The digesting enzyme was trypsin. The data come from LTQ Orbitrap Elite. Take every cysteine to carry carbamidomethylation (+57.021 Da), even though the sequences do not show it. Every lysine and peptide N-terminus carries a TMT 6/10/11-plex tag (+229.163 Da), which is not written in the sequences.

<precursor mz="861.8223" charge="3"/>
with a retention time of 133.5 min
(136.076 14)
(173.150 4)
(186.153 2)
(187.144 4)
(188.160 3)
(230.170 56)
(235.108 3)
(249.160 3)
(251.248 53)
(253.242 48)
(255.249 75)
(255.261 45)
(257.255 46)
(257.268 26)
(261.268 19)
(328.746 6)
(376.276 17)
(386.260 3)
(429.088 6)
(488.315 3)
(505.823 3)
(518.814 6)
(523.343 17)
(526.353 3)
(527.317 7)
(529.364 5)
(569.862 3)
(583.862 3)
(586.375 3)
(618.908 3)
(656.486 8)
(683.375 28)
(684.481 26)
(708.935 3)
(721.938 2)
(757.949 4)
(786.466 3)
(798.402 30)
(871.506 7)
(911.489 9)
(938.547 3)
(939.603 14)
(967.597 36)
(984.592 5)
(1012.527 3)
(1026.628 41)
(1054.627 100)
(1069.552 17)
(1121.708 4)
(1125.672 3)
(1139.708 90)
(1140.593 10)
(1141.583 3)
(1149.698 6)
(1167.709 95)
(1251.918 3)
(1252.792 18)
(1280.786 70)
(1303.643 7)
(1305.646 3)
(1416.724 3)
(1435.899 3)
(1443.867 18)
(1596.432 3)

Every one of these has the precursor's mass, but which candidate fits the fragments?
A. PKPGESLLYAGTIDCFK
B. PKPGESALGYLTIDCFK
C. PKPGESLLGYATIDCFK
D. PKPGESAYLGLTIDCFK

The answer is A.

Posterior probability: 99%
Fragment matches: 136.076 is imm. Y; 230.170 is cleaved tag; 235.108 is int. YA; 376.276 is y(1); 518.814 is b(6)-H2O++; 523.343 is y(2); 656.486 is a(2); 683.375 is y(3); 684.481 is b(2); 757.949 is b(10)++; 786.466 is b(11)++; 798.402 is y(4); 911.489 is y(5); 939.603 is a(5); 967.597 is b(5); 1012.527 is y(6); 1026.628 is a(6); 1054.627 is b(6); 1069.552 is y(7); 1140.593 is y(8); 1149.698 is b(7)-H2O; 1167.709 is b(7); 1280.786 is b(8); 1303.643 is y(9); 1416.724 is y(10); 1443.867 is b(9)